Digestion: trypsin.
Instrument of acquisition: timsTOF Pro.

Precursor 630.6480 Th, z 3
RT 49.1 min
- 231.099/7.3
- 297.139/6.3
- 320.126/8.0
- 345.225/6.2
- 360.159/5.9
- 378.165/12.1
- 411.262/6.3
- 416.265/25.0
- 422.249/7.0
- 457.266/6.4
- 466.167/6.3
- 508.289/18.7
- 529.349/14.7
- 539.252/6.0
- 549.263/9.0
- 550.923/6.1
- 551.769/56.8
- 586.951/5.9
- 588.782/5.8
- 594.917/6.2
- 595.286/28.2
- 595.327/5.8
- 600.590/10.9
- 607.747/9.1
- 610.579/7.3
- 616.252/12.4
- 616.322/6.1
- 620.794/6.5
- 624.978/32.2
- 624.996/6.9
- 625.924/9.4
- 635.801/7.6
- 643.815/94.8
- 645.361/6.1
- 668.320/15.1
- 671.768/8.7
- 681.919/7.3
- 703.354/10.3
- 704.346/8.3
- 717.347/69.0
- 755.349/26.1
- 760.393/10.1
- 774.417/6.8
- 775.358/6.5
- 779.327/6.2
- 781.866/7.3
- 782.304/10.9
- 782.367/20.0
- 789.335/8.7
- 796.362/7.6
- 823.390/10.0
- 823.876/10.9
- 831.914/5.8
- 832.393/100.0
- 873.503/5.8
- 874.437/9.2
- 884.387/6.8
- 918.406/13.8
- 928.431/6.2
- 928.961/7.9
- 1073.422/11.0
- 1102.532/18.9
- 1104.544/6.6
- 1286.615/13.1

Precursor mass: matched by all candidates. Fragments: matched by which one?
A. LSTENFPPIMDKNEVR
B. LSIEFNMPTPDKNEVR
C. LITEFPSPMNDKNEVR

Final answer: C, LITEFPSPMNDKNEVR. Counting the matched b and y ions gives 2 for A, 2 for B and 12 for C.

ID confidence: 0.90
Peak identities: [(832.39, "y14^2"), (643.82, "y11^2"), (717.35, "y12^2"), (551.77, "y9^2"), (624.98, "precursor-NH3^3"), (595.29, "y10^2"), (1102.53, "y9"), (1286.62, "y11"), (378.17, "int. TEF"), (823.88, "y14-NH3^2"), (760.39, "y6"), (823.39, "y14-H2O^2"), (874.44, "y7"), (231.10, "int. TE"), (781.87, "y13^2"), (457.27, "b4"), (645.36, "y5")]